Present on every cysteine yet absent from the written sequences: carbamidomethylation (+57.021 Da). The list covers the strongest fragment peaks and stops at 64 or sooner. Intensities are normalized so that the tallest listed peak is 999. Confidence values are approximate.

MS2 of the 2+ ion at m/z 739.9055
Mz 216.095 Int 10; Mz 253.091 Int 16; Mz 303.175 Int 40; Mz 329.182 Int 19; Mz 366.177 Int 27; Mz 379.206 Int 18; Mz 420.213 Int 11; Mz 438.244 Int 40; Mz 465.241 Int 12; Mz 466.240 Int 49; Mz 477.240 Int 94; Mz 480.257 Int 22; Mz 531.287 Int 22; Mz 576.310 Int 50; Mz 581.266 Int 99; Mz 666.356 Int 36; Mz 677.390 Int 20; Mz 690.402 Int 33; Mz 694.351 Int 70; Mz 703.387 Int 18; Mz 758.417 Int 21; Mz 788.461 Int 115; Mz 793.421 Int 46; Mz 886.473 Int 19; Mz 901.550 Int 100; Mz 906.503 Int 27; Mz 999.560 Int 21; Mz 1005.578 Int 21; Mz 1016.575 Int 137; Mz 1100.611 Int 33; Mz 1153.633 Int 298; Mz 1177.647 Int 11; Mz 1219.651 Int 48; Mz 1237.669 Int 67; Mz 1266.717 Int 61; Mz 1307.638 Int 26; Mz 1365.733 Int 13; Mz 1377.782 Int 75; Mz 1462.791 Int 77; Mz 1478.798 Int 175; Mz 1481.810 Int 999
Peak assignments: y(2) (303.175), y(4) (531.287), y(6) (758.417), y(7) (886.473), y(8) (999.560), y(9) (1100.611), y(10) (1237.669), y(11) (1365.733), b(3) (379.206), b(4) (480.257), y(10)-H2O (1219.651), b(5)-NH3 (576.310), b(6)-H2O (703.387)
Candidate: LQHTLQQVLDQR
Confidence: fairly confident
Elemental formula: C63H107N21O20; Calculated monoisotopic mass: 1477.8001 Da; Mass error: -2.5 ppm; Intensity explained: 13%; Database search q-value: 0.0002; Source protein: DNA fragmentation factor subunit alpha (DFFA, O00273); Residues: 171-182

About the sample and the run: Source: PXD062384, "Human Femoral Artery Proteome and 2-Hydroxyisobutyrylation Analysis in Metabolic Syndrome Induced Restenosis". Sample source (organism): Homo sapiens. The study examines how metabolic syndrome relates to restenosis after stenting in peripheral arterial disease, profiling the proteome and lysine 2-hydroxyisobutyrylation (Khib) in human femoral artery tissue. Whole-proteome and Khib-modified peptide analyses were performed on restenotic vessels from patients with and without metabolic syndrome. Digestion of the proteins employed trypsin. Acquisition instrument: timsTOF Pro. Processing: isotope clusters collapsed and converted to charge 1; other peaks left as measured.